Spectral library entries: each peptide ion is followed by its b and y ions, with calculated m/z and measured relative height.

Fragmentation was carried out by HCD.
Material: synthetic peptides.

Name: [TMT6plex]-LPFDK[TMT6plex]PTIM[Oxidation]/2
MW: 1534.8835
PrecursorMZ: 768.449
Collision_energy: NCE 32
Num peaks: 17
166.0532 4 y1
279.1373 2 y2
343.2543 100 b1
440.3070 1 b2
477.2378 5 y4
530.3338 21 b5++
578.8602 5 b6++
587.3754 5 b3
597.3255 13 y8++
629.3840 32 b7++
685.9260 51 b8++
702.4024 62 b4
834.4957 28 y5
949.5226 4 y6
1059.6603 7 b5
1096.5909 3 y7
1193.6438 67 y8

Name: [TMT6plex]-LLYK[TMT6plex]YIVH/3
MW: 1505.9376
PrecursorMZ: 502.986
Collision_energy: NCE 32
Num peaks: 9
156.0768 89 y1
255.1452 18 y2
343.2543 4 b1
456.3383 6 b2
488.8334 41 b4++
570.3651 73 b5++
619.4017 2 b3
626.9071 100 b6++
676.4413 72 b7++

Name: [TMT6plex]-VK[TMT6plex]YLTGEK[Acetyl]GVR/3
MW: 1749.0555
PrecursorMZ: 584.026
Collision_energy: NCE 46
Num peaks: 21
175.1190 100 y1
274.1874 7 y2
329.2386 40 b1
331.2088 16 y3
343.7519 26 b2++
425.2836 28 b3++
481.8256 18 b4++
501.3144 40 y4
560.8602 12 b6++
625.3815 11 b7++
630.3569 3 y5
686.4965 7 b2
687.3784 13 y6
710.4342 3 b8++
711.4193 5 y10++
788.4261 16 y7
849.5599 2 b3
901.5101 9 y8
962.6439 2 b4
1064.5735 10 y9
1249.7556 2 b7

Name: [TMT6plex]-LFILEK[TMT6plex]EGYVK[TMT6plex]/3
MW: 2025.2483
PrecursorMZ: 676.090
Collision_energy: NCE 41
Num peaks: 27
343.2543 96 b1
376.2757 69 y1
475.3441 36 y2
490.3227 100 b2
591.3683 26 y6++
601.8993 10 b6++
603.4067 65 b3
638.4075 17 y3
655.8896 16 y7++
666.4206 16 b7++
694.9313 19 b8++
695.4290 66 y4
712.4317 28 y8++
716.4908 32 b4
768.9737 18 y9++
776.4630 22 b9++
824.4716 33 y5
825.9972 8 b10++
842.5079 33 y10++
845.5334 31 b5
1181.7294 9 y6
1202.7913 2 b6
1310.7720 6 y7
1331.8339 2 b7
1423.8561 6 y8
1536.9402 1 y9
1551.9187 1 b9

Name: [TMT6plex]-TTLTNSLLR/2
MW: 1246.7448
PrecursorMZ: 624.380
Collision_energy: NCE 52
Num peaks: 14
175.1190 100 y1
288.2030 11 y2
331.2179 30 b1
401.2871 4 y3
432.2656 46 b2
488.3191 4 y4
545.3496 25 b3
602.3621 9 y5
646.3973 17 b4
703.4097 2 y6
760.4402 14 b5
816.4938 1 y7
847.4723 5 b6
917.5414 1 y8

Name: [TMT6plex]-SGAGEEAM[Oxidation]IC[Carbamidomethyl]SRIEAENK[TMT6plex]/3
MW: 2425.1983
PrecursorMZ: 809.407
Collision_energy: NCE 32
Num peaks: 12
317.2022 33 b1
376.2757 100 y1
445.2608 33 b3
490.3187 100 y2
619.3613 33 y3
631.3249 67 b5
690.3984 100 y4
760.3675 67 b6
819.4410 67 y5
831.4046 33 b7
833.9263 33 y12++
932.5250 67 y6

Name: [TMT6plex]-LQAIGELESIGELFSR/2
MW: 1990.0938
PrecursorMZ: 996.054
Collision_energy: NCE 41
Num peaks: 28
175.1190 33 y1
262.1510 9 y2
343.2543 71 b1
409.2194 9 y3
471.3128 100 b2
522.3035 33 y4
542.3500 69 b3
651.3461 4 y5
655.4340 32 b4
708.3675 13 y6
712.4555 16 b5
821.4516 8 y7
841.4981 45 b6
908.4836 29 y8
954.5822 13 b7
1037.5262 7 y9
1083.6248 13 b8
1150.6102 16 y10
1170.6567 11 b9
1279.6528 4 y11
1283.7408 1 b10
1336.6743 25 y12
1340.7623 2 b11
1449.7584 10 y13
1469.8049 2 b12
1520.7955 11 y14
1648.8541 7 y15
1816.9894 2 b15

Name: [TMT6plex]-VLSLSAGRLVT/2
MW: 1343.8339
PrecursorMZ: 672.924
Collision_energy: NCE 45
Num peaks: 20
120.0655 4 y1
219.1339 5 y2
329.2386 100 b1
442.3227 50 b2
488.3191 5 y4
507.3189 45 b8++
529.3547 67 b3
545.3406 5 y5
563.8609 5 b9++
613.3951 4 b10++
616.3777 6 y6
642.4388 34 b4
703.4097 9 y7
729.4708 41 b5
800.5079 15 b6
816.4938 7 y8
857.5294 14 b7
903.5258 12 y9
1016.6099 14 y10
1126.7146 6 b9

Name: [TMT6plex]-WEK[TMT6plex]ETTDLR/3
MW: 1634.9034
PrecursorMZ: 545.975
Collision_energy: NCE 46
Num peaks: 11
175.1190 47 y1
288.2030 100 y2
403.2299 2 y3
416.2495 6 b1
451.7787 4 b3++
516.2999 4 b4++
545.2921 7 b2
566.8238 2 b5++
605.3253 2 y5
617.3476 1 b6++
674.8611 3 b7++

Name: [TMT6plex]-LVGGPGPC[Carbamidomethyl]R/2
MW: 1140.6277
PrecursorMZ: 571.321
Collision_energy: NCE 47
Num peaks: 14
175.1190 55 y1
335.1496 4 y2
343.2543 95 b1
432.2024 11 y3
442.3227 31 b2
489.2238 6 y4
499.3441 36 b3
556.3656 100 b4
586.2766 16 y5
643.2980 10 y6
653.4184 5 b5
700.3195 26 y7
710.4398 41 b6
799.3879 26 y8